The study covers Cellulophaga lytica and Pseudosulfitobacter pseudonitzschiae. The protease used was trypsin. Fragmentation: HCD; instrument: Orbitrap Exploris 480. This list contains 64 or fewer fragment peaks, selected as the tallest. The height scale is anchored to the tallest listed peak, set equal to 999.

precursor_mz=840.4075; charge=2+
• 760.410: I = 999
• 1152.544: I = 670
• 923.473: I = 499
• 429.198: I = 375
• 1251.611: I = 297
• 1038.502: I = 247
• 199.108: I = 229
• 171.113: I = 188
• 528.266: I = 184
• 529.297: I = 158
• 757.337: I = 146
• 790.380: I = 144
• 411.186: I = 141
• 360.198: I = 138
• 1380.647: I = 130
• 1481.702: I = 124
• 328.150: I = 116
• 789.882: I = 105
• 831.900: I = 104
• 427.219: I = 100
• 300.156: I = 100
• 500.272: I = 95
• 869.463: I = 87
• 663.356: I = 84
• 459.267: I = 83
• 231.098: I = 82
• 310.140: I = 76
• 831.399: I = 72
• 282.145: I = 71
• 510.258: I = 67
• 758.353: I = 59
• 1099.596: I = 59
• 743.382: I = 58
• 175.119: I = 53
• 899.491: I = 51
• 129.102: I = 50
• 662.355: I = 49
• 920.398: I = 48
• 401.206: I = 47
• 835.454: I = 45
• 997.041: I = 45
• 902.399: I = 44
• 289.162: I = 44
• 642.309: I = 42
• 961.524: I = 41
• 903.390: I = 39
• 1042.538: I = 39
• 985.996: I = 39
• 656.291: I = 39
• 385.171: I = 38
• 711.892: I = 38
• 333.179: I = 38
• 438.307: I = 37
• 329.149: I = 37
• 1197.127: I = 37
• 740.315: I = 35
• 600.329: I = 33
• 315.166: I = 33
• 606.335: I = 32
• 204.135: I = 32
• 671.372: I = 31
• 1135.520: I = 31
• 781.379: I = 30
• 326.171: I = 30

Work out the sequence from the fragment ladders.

The precursor sits at m/z 840.4075 with charge 2+, so the neutral mass is 1678.800 Da.

Reading the y ions from the C-terminus, with water plus a proton (19.018) as the start:
y1 175.119: +156.101 = R
y2 289.162: +114.043 = N
y3 360.198: +71.036 = A
y4 459.267: +99.069 = V
y5 606.335: +147.068 = F
y6 663.356: +57.021 = G
y7 760.410: +97.054 = P
y8 923.473: +163.063 = Y
y9 1038.502: +115.029 = D
y10 1152.544: +114.042 = N
y11 1251.611: +99.067 = V
y12 1380.647: +129.036 = E
y13 1481.702: +101.055 = T
Spacing between the final y ion and MH+: 198.11 = a gap that may be P + T (this step gives no order)

We read the b series from the N-terminus, starting from a proton (1.007):
b2 199.108: +198.101 = a gap that may be P + T (this step gives no order)
b3 300.156: +101.048 = T
b4 429.198: +129.042 = E
b5 528.266: +99.068 = V
b6 642.309: +114.043 = N
b7 757.337: +115.028 = D
b8 920.398: +163.061 = Y

Sequence with mass gaps: (198.101 Da)TEVNDYPGFVANR.

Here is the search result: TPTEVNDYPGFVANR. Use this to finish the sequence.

- TP: calculated 198.100, observed 198.101
The peptide's calculated mass is 1678.795 Da.

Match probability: 99%
Marked peaks:
a2	171.113
y1	175.119
b2	199.108
int TE	231.098
b3-H2O	282.145
y2	289.162
b3	300.156
int PTE-H2O	310.140
int PTE	328.150
y3	360.198
a4	401.206
b4-H2O	411.186
int PTEV	427.219
b4	429.198
y4	459.267
a5	500.272
b5-H2O	510.258
b5	528.266
y5	606.335
b6	642.309
int PTEVND	656.291
y6	663.356
b7-NH3	740.315
y7-NH3	743.382
b7	757.337
y7	760.410
y14++	789.882
y14++ 13C	790.380
prec-H2O++	831.399
prec-H2O++ 13C	831.900
b8	920.398
y8	923.473
y9	1038.502
y10-NH3	1135.520
y10	1152.544
y11	1251.611
y12	1380.647
y13	1481.702
Probably mixed in: KPLVIGDKGYHDVTVDIAAPVEGK (3+), giving y2 204.135, y3 333.179, b4 438.307, y5 529.297, y7 671.372, y11 1099.596